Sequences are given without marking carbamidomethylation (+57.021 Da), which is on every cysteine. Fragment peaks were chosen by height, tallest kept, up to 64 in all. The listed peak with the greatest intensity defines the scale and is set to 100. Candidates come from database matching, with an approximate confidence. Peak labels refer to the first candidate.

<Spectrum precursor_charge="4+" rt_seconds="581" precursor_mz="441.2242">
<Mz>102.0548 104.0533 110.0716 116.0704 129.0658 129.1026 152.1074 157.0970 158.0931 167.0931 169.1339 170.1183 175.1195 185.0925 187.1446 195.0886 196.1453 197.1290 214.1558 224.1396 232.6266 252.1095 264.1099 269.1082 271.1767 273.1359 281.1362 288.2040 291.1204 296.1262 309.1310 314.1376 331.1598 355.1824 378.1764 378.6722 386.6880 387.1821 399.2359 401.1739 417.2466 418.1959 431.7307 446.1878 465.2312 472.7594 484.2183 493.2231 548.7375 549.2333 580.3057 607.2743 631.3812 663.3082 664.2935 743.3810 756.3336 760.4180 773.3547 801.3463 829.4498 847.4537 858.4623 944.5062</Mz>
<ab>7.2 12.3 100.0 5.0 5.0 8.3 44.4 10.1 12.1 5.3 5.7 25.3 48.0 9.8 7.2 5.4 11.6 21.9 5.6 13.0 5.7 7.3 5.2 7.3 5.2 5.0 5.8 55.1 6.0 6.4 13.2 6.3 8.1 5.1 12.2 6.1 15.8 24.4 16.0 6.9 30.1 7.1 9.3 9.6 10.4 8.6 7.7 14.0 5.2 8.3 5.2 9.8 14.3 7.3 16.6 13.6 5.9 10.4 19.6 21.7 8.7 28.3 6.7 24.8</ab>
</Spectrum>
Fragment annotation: y1+ +R at 175.1195 | y2+ +I at 288.2040 | y3+ +E at 417.2466 | y4+ +K[+86.0368] at 631.3812 | y5+ +E at 760.4180 | y6+ +S at 847.4537 | y7+ +P at 944.5062 | y7++ at 472.7594 | y1-NH3+ at 158.0931 | y2-NH3+ at 271.1767 | y3-H2O+ at 399.2359 | y6-H2O+ at 829.4498 | b2-H2O+ at 224.1396 | b3-H2O+ at 355.1824 | b4-NH3+ at 493.2231 | b6-H2O+ at 663.3082 | b6-NH3+ at 664.2935 | b7-NH3+ at 801.3463 | b7-NH3++ at 401.1739 | a2+ at 214.1558 | PS-CO internal at 157.0970 | GH-CO internal at 167.0931 | PS internal at 185.0925 | GH internal at 195.0886 | HN internal at 252.1095 | MH internal at 269.1082 | PSE-H2O internal at 296.1262 | HNG internal at 309.1310 | PSE internal at 314.1376 | HNGH internal at 446.1878 | imm. E at 102.0548 | imm. M at 104.0533 | imm. H at 110.0716
Putative IDs:
1. QLMHNGHPSEK[+86.0368]EIR 90%
PTMs: hydroxyisobutyrylation on K11 | Elemental formula: C74H120N24O24S | Precursor error: +2.8 ppm | Intensity explained: 62% | Backbone bonds with an ion: 7 of 13 | Protein: Spectrin beta chain, non-erythrocytic 1 (Sptbn1, Q62261) | Residues: 914-927 | Observed mass: 1760.868 Da

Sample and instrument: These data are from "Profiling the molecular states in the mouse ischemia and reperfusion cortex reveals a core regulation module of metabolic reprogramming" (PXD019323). Species sampled: Mus musculus. Proteolysis was carried out with trypsin. The spectra come from Q Exactive Plus, and fragmentation was by HCD.